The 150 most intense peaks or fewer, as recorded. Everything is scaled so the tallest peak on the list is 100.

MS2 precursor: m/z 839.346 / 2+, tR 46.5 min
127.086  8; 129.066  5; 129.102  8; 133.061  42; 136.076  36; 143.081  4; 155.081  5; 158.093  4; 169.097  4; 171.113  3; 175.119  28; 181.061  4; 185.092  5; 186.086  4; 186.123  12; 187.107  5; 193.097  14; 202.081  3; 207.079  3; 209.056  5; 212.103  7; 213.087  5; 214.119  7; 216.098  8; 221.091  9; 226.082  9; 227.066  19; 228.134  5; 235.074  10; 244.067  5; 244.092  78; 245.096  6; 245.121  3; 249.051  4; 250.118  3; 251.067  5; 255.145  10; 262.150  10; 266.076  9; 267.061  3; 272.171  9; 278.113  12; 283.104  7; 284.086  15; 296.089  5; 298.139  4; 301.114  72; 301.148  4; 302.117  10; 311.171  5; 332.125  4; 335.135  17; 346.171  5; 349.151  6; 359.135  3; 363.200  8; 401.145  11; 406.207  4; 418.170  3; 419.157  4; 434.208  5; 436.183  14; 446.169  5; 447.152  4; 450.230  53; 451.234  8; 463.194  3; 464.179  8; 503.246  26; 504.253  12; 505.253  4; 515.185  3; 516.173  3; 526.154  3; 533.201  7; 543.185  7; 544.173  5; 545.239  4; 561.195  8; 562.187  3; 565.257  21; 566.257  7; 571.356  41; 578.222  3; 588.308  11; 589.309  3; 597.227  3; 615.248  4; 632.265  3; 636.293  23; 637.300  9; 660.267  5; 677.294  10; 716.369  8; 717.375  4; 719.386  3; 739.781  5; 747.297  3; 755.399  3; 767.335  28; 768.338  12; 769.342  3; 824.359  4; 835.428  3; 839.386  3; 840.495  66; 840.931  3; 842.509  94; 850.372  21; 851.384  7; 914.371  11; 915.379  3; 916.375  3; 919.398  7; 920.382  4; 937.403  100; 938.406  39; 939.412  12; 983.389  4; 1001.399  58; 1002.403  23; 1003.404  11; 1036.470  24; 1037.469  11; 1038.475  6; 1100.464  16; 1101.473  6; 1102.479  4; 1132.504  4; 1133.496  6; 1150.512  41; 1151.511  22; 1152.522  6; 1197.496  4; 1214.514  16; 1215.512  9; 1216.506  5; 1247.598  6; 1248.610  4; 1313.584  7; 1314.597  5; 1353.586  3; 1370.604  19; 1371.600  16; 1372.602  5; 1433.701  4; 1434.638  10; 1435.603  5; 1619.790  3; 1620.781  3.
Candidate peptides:
* DQGYNVSM[Oxidation]MADSTSR: 98%
Mods: oxidation on M8 | Theoretical neutral mass: 1676.6770 Da | Bonds covered: 13 of 14 | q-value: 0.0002 | Species: Salpingoeca rosetta | Order taken from the database: D1-Q2
Peaks accounted for: 136.08 is immonium Y, 158.09 is y1-NH3, 169.10 is int(VS-H2O), 175.12 is y1, 186.09 is int(QG), 186.12 is int(NV-CO), 187.11 is int(VS), 193.10 is int(GY-CO), 207.08 is int(SM[Oxidation]-CO), 214.12 is int(NV), 216.10 is a2, 221.09 is int(GY), 226.08 is b2-H2O, 227.07 is b2-NH3, 235.07 is int(SM[Oxidation]), 244.09 is b2, 245.10 is b2 isotope, 245.12 is y2-NH3, 250.12 is int(YN-CO), 262.15 is y2, 278.11 is int(YN), 283.10 is b3-H2O, 284.09 is b3-NH3, 301.11 is b3, 301.15 is int(NVS), 302.12 is b3 isotope, 335.14 is int(GYN), 346.17 is y3-NH3, 349.15 is int(QGY), 363.20 is y3, 436.18 is a4, 446.17 is b4-H2O, 447.15 is b4-NH3, 450.23 is y4, 451.23 is y4 isotope, 463.19 is int(QGYN), 464.18 is b4, 561.20 is b5-NH3, 565.26 is y5, 566.26 is y5 isotope, 578.22 is b5, 636.29 is y6, 637.30 is y6 isotope, 660.27 is b6-NH3, 677.29 is b6, 747.30 is b7-NH3, 767.34 is y7, 768.34 is y7 isotope, 769.34 is y7 2nd isotope, 850.37 is y8-CH4SO, 914.37 is y8, 915.38 is y8 isotope, 916.38 is y8 2nd isotope, 937.40 is y9-CH4SO, 938.41 is y9-CH4SO isotope, 939.41 is y9-CH4SO 2nd isotope, 983.39 is y9-H2O, 1001.40 is y9, 1002.40 is y9 isotope, 1003.40 is y9 2nd isotope, 1036.47 is y10-CH4SO, 1037.47 is y10-CH4SO isotope, 1038.48 is y10-CH4SO 2nd isotope, 1100.46 is y10, 1101.47 is y10 isotope, 1102.48 is y10 2nd isotope, 1150.51 is y11-CH4SO, 1151.51 is y11-CH4SO isotope, 1152.52 is y11-CH4SO 2nd isotope, 1197.50 is y11-NH3, 1214.51 is y11, 1215.51 is y11 isotope, 1216.51 is y11 2nd isotope, 1313.58 is y12-CH4SO, 1314.60 is y12-CH4SO isotope, 1370.60 is y13-CH4SO, 1371.60 is y13-CH4SO isotope, 1372.60 is y13-CH4SO 2nd isotope

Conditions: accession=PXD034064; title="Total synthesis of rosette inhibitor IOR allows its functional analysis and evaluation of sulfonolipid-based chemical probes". The study examines the function and protein binding partners of the bacterial sulfonolipid IOR-1A, an inhibitor of rosette formation in the choanoflagellate Salpingoeca rosetta. Synthetic photoaffinity IOR probes were applied to live cells or lysates of S. rosetta and of the bacteria Algoriphagus machipongonensis and Echinicola pacifica. After UV crosslinking, probe-bound proteins were enriched and identified by chemical proteomics. Digested with trypsin.